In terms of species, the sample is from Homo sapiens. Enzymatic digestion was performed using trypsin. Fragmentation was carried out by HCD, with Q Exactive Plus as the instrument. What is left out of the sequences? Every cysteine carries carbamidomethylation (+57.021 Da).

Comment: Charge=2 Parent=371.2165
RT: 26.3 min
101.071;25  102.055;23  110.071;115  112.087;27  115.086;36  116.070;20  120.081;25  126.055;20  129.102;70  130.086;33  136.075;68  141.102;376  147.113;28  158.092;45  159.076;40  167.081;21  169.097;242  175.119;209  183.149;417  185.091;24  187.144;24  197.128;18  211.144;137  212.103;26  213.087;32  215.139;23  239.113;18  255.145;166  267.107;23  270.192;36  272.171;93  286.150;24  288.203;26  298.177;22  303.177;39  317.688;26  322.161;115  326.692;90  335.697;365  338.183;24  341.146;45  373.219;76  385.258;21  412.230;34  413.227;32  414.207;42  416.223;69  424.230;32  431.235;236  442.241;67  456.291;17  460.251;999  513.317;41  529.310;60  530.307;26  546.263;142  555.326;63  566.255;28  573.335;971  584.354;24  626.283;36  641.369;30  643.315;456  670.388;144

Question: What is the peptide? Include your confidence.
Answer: APLSTPR
Posterior probability: 0.99

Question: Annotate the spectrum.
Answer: imm R-NH3 (112.09) | a2 (141.10) | y1-NH3 (158.09) | b2 (169.10) | y1 (175.12) | internal PL-CO (183.15) | internal PL (211.14) | y2-NH3 (255.15) | y2 (272.17) | internal PLS (298.18) | y6-H2O^2+ (326.69) | y6^2+ (335.70) | y3 (373.22) | y4-H2O (442.24) | y4 (460.25) | y5-H2O (555.33) | y5 (573.34) | y6 (670.39)

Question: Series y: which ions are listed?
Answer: y1, y2, y3, y4, y5 and y6.

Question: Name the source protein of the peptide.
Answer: NAD-dependent protein deacetylase sirtuin-2 (SIRT2, Q8IXJ6), residues 276 to 282.

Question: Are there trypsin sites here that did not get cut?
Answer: None present.

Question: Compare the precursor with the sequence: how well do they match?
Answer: The calculated value is m/z 371.2163, and the resulting error is +0.5 ppm.